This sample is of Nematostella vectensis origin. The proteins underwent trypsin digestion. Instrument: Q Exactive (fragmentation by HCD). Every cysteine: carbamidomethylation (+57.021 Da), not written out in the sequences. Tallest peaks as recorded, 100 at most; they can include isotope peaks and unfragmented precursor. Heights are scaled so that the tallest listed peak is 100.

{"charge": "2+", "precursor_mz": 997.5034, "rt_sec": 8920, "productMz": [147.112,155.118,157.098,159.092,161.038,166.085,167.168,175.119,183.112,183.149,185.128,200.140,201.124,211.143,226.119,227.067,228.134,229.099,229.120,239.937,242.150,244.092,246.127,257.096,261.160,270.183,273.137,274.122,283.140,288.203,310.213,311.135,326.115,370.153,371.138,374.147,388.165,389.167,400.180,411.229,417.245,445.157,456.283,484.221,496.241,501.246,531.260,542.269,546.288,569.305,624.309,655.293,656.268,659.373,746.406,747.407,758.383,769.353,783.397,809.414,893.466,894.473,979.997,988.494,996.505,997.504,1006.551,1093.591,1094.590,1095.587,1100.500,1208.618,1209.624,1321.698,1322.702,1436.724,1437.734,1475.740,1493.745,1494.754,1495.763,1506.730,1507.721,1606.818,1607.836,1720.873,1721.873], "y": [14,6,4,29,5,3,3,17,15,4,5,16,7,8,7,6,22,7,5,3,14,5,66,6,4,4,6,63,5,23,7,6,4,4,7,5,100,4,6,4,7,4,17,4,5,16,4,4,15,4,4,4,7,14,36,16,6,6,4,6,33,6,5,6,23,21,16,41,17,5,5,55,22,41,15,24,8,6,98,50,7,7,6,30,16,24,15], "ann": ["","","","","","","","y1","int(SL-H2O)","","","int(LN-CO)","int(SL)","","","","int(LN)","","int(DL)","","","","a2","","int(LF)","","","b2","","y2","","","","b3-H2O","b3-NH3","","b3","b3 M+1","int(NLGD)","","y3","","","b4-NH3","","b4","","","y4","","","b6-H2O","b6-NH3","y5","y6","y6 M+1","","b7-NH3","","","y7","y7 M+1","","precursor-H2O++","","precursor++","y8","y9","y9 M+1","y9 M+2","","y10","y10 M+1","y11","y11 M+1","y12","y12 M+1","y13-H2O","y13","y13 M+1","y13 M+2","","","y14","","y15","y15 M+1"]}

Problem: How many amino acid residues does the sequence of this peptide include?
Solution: 17 amino acid residues.

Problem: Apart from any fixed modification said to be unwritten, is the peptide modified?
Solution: No, none.

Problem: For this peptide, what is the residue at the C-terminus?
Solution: R = arginine.

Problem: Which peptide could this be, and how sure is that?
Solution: CLNLGDLDSLFSLEEIR
Confidence in the match: very strong
Could also be: none

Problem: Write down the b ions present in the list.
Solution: b2, b3 and b4.